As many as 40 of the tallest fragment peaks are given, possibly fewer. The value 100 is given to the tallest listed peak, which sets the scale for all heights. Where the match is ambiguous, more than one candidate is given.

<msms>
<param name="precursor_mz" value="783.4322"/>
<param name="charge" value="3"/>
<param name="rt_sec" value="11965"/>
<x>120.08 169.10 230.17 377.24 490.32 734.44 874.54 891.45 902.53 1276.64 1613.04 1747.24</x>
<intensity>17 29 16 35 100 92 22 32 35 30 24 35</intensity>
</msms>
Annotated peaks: 891.45 is y7, 1276.64 is y11, 377.24 is b1, 490.32 is b2, 734.44 is b4, 902.53 is b6, 874.54 is a6, 169.10 is internal PA, 120.08 is immonium F, 230.17 is cleaved tag
Possible identities:
- [+229.1629]-FIPFPAVASANIC[+57.0215]NVVLMR	0.90
Modifications: a TMT 6/10/11-plex tag on the N-terminus and carbamidomethylation on C13 | Monoisotopic mass: 2347.2748 Da | Precursor error: +0.0 ppm | Explained intensity: 87% | Cleavages seen: 6 of 18 | Precursor neutral mass: 2347.275 Da

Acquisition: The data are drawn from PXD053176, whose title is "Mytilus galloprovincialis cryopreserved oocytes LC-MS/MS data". Sampled organism(s): Mytilus galloprovincialis. Sample conditions: material: oocytes; multiplexed conditions: seawater control, DMSO 1.5 M, ethylene glycol 1.5 M, each cryoprotectant with flash freezing or monitored slow freezing; fraction: 8. Protease for the digest: trypsin. The instrument in this experiment was LTQ Orbitrap Elite.